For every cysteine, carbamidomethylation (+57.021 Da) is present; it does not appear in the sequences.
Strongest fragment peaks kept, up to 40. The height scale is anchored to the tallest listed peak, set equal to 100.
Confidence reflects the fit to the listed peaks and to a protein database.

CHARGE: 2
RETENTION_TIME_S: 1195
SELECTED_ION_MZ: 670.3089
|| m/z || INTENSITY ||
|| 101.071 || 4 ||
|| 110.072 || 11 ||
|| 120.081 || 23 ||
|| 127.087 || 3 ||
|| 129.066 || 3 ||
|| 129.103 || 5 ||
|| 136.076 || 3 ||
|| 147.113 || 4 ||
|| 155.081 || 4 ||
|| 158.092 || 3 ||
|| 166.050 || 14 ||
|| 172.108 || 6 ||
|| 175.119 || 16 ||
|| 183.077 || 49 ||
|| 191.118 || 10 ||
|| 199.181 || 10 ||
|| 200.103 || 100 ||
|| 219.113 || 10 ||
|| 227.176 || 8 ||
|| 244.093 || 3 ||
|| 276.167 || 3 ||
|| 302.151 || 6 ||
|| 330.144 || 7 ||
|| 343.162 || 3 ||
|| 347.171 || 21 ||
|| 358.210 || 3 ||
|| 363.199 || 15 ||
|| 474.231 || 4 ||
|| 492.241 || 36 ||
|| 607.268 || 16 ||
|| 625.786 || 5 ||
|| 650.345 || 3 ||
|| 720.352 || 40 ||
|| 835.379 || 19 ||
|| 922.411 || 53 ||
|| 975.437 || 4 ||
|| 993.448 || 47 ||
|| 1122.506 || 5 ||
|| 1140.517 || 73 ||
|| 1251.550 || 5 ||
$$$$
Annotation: y1 175.119, y2 276.167, y3 363.199, y4 492.241, y5 607.268, y6 720.352, y7 835.379, y8 922.411, y9 993.448, y10 1140.517, b2 200.103, b3 347.171, y1-17 158.092, y4-18 474.231, y9-18 975.437, y10-18 1122.506, y11-17 1251.550, y11-18^2 625.786, b2-17 183.077, b3-17 330.144, a2 172.108, int. FA-28 191.118, int. FA 219.113, imm. Q 101.071, imm. F 120.081
Ranking: {"AQFASDLDESTR": "99%"}
PTMs: none | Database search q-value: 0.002 | Cleavage: one end was not made by the enzyme | Stretches of unproven order: A1-Q2

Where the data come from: Sample source (organism): Methylomonas sp. Sample conditions: strain: DH-1; material: cells; medium: nitrate mineral salts medium with 20% methane. The enzyme used for digestion was trypsin. The fragmentation method was HCD, and the measurements were made on Q Exactive Plus.